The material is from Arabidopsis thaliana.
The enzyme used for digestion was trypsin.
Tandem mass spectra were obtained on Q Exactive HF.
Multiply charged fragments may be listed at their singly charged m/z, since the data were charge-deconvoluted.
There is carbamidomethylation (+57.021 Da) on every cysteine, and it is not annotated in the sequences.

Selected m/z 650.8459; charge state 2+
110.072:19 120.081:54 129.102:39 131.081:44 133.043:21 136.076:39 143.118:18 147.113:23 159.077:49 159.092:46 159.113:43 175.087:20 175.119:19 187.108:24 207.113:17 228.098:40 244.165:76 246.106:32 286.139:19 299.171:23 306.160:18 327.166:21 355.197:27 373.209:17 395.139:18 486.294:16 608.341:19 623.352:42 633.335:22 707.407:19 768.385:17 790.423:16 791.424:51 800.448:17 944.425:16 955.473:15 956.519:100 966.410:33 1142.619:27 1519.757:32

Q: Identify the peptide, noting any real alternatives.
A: SASVGNWILEPK (very high, 99%)

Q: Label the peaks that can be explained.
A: y(1) (147.113) | y(2) (244.165) | y(3) (373.209) | y(4) (486.294) | y(8) (956.519) | y(10) (1142.619) | b(2) (159.077) | b(3) (246.106) | y(1)-H2O (129.102) | y(3)-H2O (355.197) | b(3)-H2O (228.098) | b(4)-H2O (327.166) | a(2) (131.081) | SV-CO internal (159.113) | SV internal (187.108) | immonium W (159.092)

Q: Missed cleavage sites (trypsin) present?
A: Zero missed sites.

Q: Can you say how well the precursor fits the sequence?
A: -3.9 ppm, based on a calculated m/z of 650.8484.